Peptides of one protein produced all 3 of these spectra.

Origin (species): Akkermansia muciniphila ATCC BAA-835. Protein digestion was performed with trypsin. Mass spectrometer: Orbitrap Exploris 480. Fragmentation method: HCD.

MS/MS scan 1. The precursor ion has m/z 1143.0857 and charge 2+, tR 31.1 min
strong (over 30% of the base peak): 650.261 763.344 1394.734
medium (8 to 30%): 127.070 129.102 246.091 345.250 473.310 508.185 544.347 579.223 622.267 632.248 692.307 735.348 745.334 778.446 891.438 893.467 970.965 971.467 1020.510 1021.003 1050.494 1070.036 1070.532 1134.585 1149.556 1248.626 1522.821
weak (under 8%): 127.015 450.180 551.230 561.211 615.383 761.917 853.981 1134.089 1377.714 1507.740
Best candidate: AACFGEALKPEFKDYAAQVVK (prob. 0.99)
Fragment annotation: [(1394.73, "y12"), (650.26, "b7"), (763.34, "b8"), (579.22, "b6"), (1021.00, "b19^2+ isotope"), (1522.82, "y13"), (129.10, "y1-18"), (1134.59, "p-17^2+"), (1020.51, "b19^2+"), (778.45, "y7"), (1070.53, "b20^2+ isotope"), (891.44, "b9"), (345.25, "y3"), (971.47, "b10-17"), (622.27, "a7"), (544.35, "y5"), (632.25, "b7-18"), (735.35, "a8"), (893.47, "y8"), (246.09, "b3"), (1070.04, "b20^2+"), (473.31, "y4"), (745.33, "b8-18"), (970.97, "b18^2+"), (1134.09, "p-18^2+"), (1377.71, "y12-17"), (853.98, "y15^2+"), (615.38, "y6"), (450.18, "b5"), (761.92, "y13^2+"), (561.21, "b6-18"), (1507.74, "b14"), (551.23, "a6")]

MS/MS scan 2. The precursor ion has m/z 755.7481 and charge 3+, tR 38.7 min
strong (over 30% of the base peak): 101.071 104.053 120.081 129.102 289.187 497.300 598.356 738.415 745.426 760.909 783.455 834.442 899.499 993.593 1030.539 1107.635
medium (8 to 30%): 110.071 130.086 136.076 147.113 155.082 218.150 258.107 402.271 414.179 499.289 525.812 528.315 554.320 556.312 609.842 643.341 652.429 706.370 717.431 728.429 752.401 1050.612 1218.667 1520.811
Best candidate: KLDAAVFPGMQGGPLMHIIAAK (prob. 0.99)
Fragment annotation: [(129.10, "y1-18"), (745.43, "b7"), (760.91, "y15^2+"), (899.50, "b9"), (1107.64, "y11"), (598.36, "b6"), (104.05, "imm M"), (993.59, "y9"), (1030.54, "b10"), (289.19, "y3"), (120.08, "imm F"), (497.30, "y9^2+"), (101.07, "imm Q"), (834.44, "y16^2+"), (783.46, "y7"), (147.11, "y1"), (402.27, "y4"), (1050.61, "y10"), (414.18, "internal-PGMQ"), (110.07, "imm H"), (609.84, "y12-17^2+"), (155.08, "internal-PG"), (1218.67, "y12-17"), (499.29, "b5"), (554.32, "y11^2+"), (717.43, "a7"), (218.15, "y2"), (1520.81, "y15"), (525.81, "y10^2+"), (258.11, "internal-DAA"), (130.09, "y1-17"), (752.40, "y15-17^2+")]

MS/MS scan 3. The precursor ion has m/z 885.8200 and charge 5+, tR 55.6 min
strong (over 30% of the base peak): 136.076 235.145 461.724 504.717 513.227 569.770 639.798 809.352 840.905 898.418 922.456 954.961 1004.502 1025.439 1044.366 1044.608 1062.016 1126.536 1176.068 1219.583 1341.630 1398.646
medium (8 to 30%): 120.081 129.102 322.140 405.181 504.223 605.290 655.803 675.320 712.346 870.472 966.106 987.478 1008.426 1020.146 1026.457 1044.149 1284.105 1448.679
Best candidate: QHNDSNLLCLASAYVDNESVEDVLDAWLHADFEGGRHER (prob. 0.90)
Fragment annotation: [(1126.54, "y19^2+"), (1219.58, "y21^2+"), (513.23, "b9^2+"), (136.08, "imm Y"), (1025.44, "b9"), (840.91, "y14^2+"), (954.96, "y16^2+"), (1062.02, "y18^2+"), (1398.65, "y24^2+"), (504.72, "b9-17^2+"), (809.35, "b7"), (1176.07, "y20^2+"), (898.42, "y15^2+"), (569.77, "b10^2+"), (639.80, "b12-18^2+"), (1004.50, "y17^2+"), (461.72, "b8^2+"), (655.80, "y11^2+"), (504.22, "b9-18^2+"), (322.14, "internal-SAY"), (605.29, "b11^2+"), (1020.15, "y26^3+"), (712.35, "y12^2+"), (120.08, "imm F"), (675.32, "b13-18^2+"), (405.18, "b7^2+"), (1284.11, "y22^2+"), (987.48, "y8"), (1008.43, "b9-17")]

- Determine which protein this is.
  Serine hydroxymethyltransferase (glyA, B2UM06).

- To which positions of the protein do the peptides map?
  QHNDSNLLCLASAYVDNESVEDVLDAWLHADFEGGRHER (105-143), KLDAAVFPGMQGGPLMHIIAAK (394-415), AACFGEALKPEFKDYAAQVVK (416-436).

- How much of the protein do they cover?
  Covered residues: 82/566 (14%).